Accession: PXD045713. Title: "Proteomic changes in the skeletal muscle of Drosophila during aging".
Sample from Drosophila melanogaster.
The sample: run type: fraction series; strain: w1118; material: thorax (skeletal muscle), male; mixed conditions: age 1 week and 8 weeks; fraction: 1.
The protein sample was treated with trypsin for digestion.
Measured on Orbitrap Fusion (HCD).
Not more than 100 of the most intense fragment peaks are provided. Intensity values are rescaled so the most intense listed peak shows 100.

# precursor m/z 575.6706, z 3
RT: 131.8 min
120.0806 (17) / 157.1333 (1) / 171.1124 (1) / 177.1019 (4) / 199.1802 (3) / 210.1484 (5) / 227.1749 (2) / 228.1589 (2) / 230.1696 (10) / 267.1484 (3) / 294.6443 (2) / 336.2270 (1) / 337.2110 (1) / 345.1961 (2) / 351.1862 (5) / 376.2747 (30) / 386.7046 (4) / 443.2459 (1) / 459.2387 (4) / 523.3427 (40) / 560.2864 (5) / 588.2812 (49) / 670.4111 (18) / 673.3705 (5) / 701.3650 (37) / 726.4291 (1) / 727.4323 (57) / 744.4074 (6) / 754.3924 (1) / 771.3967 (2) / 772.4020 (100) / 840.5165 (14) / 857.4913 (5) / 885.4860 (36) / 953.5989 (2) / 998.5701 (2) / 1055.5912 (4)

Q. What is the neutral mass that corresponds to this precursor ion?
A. The m/z less the proton mass (1.00728), all multiplied by 3, is 1723.990 Da.

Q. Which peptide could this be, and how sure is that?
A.
1. [TMT6plex]-DNEIAIIGFFK[TMT6plex]: 99%

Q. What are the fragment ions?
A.
- 376.27: y1
- 523.34: y2
- 670.41: y3
- 727.43: y4
- 840.52: y5
- 953.60: y6
- 345.20: b1
- 459.24: b2
- 588.28: b3
- 701.37: b4
- 772.40: b5
- 885.49: b6
- 998.57: b7
- 1055.59: b8
- 754.39: b5-H2O
- 560.29: a3
- 673.37: a4
- 744.41: a5
- 857.49: a6
- 171.11: internal-IG
- 199.18: internal-II-CO
- 227.17: internal-II
- 120.08: immonium F
- 230.17: cleaved tag